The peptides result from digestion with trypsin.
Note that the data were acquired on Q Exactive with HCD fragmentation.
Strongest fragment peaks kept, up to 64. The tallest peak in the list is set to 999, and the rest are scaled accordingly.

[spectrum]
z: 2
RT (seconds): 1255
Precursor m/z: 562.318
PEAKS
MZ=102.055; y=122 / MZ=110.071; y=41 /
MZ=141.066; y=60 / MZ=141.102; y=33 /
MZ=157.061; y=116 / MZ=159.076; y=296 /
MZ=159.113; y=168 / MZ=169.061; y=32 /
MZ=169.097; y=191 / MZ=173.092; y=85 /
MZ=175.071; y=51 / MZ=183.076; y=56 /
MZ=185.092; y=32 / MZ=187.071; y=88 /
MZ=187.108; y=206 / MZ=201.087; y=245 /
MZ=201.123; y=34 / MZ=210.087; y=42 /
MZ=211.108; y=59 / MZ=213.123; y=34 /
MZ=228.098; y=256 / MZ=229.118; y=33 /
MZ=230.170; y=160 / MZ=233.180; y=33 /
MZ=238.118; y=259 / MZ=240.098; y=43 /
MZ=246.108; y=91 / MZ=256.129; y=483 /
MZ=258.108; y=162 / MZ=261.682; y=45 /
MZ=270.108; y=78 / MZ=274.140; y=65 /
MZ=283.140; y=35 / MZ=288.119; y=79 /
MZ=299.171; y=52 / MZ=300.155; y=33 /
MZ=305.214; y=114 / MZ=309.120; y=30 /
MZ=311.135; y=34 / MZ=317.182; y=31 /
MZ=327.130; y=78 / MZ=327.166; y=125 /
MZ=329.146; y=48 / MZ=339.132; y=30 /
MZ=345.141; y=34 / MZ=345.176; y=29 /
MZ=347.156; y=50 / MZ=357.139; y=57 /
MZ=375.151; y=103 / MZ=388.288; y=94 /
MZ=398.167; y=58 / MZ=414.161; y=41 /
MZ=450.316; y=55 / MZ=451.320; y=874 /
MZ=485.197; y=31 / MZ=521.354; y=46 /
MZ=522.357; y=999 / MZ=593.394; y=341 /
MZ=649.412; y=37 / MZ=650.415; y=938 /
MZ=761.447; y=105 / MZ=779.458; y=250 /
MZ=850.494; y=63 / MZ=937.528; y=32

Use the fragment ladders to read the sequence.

From precursor m/z 562.318 and charge 2+, the neutral mass comes to 1122.621 Da.

Take water plus a proton (19.018) as the start and read the y series from the C-terminus:
y1 451.320: +432.302 = K(+304.21)
y2 522.357: +71.037 = A
y3 593.394: +71.037 = A
y4 650.415: +57.021 = G
y5 779.458: +129.043 = E
y6 850.494: +71.036 = A
y7 937.528: +87.034 = S
Whole peptide (MH+) minus the last y ion: 186.10 = maybe S + V; order not shown

b ladder as read from the N-terminus, with a proton (1.007) as the base:
b2 187.108: +186.101 = maybe S + V; order not shown
b3 274.140: +87.032 = S
b4 345.176: +71.036 = A

So far the sequence reads [gap 186.101]SAEGAAK[TMTpro], with masses in place of the unread parts.

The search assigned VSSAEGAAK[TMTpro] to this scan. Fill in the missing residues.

186.101 = VS (calculated 186.100)
The whole peptide comes to 1122.621 Da, against 1122.621 measured.

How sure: 99%
Peak assignments: 102.055 E immonium, 141.066 internal SA-H2O, 157.061 internal SS-H2O, 159.076 internal SA, 159.113 a2, 169.061 internal EG-H2O, 169.097 b2-H2O, 173.092 internal AE-CO, 175.071 internal SS, 183.076 internal AE-H2O, 187.071 internal EG, 187.108 b2, 201.087 internal AE, 228.098 internal SSA-H2O, 240.098 internal AEG-H2O, 246.108 internal SSA, 256.129 b3-H2O, 258.108 internal AEG, 270.108 internal SAE-H2O, 274.140 b3, 288.119 internal SAE, 305.214 intact tag, 317.182 a4, 327.166 b4-H2O, 329.146 internal AEGA, 345.141 internal SAEG, 345.176 b4, 375.151 internal SSAE, 451.320 y1, 522.357 y2, 593.394 y3, 650.415 y4, 761.447 y5-H2O, 779.458 y5, 850.494 y6, 937.528 y7